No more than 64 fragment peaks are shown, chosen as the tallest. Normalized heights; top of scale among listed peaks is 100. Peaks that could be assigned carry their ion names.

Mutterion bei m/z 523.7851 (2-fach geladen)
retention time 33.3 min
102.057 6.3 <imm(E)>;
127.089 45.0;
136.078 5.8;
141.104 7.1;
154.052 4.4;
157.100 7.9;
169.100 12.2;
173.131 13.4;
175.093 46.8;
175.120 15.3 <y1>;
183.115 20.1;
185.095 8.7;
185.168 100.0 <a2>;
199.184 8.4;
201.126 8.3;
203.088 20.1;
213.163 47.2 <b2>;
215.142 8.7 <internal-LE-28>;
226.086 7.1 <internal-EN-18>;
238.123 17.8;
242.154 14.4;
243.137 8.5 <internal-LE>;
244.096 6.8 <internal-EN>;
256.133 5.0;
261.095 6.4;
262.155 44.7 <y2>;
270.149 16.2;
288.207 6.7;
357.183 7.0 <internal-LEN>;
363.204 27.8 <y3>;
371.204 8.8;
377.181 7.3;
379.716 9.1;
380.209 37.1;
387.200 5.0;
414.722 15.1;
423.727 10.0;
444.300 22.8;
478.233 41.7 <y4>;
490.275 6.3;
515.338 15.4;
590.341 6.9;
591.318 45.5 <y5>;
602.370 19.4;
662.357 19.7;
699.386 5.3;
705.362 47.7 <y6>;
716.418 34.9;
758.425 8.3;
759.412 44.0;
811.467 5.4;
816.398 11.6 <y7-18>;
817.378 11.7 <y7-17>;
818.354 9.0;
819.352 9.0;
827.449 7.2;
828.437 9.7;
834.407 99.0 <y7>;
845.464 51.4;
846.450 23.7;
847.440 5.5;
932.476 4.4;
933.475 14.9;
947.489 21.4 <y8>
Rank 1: VLENIDTSR - 99%
Modified residues: none; Molecular formula: C43H75N13O17; Calculated monoisotopic mass: 1045.5404 Da; Explained intensity: 45%; Order taken from the database: none
Further peaks fit a co-eluting peptide: AMENSAGVLR (2+, m/z 524.27): b2 at 203.088, y2 at 288.207, y4 at 444.300, y5 at 515.338, y6 at 602.370, y7 at 716.418, y8 at 845.464

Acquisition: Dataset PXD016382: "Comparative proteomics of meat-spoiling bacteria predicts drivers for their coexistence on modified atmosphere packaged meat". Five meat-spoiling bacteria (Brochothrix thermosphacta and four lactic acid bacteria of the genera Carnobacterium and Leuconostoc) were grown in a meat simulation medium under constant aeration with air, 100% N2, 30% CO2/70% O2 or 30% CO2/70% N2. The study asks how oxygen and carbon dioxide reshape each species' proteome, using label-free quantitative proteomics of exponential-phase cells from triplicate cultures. Sample details: material: bacterial cells; medium: meat simulation medium; time: exponential growth phase. Protein digestion was performed with trypsin. The instrument in this experiment was Q Exactive HF-X; ions were fragmented by HCD.